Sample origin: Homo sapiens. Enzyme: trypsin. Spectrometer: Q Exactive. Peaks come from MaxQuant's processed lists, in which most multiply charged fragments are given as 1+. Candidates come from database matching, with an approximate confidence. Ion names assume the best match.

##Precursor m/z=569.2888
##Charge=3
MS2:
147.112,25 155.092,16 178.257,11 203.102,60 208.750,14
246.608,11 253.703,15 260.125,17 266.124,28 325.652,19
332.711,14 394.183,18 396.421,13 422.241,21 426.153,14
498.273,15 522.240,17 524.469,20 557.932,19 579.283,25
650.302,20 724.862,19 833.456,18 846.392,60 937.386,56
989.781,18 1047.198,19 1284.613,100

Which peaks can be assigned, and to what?
147.112 y1 +K, 422.241 y3 +FQ, 266.124 b2 +HQ, 394.183 b3 +Q, 522.240 b4 +Q, 650.302 b5 +Q, 325.652 b5++, 1284.613 b10

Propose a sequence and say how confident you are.
HQQQQLQHQQFQK (confidence 0.99)

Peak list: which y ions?
y1 and y3.

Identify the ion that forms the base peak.
That peak, m/z 1284.613, is b10: the first 10 residues (HQQQQLQHQQ), charge 1+.